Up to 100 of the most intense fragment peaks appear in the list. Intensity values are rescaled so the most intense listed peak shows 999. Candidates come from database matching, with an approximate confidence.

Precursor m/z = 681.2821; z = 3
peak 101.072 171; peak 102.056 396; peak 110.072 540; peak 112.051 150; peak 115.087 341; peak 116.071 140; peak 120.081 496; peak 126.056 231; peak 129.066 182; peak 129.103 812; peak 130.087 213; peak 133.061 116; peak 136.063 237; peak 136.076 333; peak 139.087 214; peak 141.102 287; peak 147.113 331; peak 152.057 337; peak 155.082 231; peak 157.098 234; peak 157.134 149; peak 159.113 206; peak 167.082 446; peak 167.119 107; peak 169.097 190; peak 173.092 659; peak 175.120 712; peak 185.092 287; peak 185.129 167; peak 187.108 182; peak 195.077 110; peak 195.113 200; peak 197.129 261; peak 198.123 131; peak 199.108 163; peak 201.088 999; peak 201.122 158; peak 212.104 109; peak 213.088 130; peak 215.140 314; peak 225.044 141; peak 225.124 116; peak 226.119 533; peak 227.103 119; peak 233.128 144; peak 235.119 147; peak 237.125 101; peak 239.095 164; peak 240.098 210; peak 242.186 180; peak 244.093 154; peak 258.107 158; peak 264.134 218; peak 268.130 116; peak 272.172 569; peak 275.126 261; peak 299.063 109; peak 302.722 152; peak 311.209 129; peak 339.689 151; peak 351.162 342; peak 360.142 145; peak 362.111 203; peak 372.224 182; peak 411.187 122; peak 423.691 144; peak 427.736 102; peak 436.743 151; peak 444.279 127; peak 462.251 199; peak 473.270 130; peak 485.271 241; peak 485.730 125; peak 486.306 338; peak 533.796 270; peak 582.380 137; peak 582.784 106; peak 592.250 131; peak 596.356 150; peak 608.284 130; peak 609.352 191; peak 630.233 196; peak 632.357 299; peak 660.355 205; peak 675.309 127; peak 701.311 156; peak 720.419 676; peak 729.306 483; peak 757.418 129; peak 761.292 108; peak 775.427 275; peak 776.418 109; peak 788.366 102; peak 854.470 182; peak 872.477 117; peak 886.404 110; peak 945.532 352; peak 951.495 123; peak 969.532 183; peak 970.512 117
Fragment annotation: 147.113: y1 +K | 444.279: y4 +PSL | 660.355: y6 +DT | 757.418: y7 +P | 854.470: y8 +P | 427.736: y8^2+ | 608.284: y11^2+ +PPS[Phospho] | 275.126: b2 +HH | 129.103: y1-H2O | 130.087: y1-NH3 | 242.186: y2-H2O | 462.251: y9-H3PO4^2+ | 630.233: b6-H3PO4 | 729.306: b7-H3PO4 | 110.072: immonium H
Top hit: HHNDGS[Phospho]VPPS[Phospho]PPDTPSLK
Chance of being right: 0.90
Mass error: -4.8 ppm | Explained intensity: 18% | Bonds covered: 7 of 17 | From protein: Serine/threonine-protein kinase nrc-2 (nrc-2, O42626) | Location: 103-120 | Protein's organism: Neurospora crassa | Measured neutral mass: 2040.824 Da | Order taken from the database: N3-V7, P8-S10, D13-T14, P15-L17

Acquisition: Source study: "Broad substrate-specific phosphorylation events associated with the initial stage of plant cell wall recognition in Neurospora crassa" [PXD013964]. Biological source: Neurospora crassa. Conditions of this sample: strain: FGSC 2489; genotype: wild type; medium: Vogel's salts, pre-grown on 2% sucrose; treatment: cellobiose; dose: 0.5%; time: 2 minute; extract: IMAC phosphopeptide enrichment. The sample was digested using trypsin. Mass spectrometer used: Q Exactive.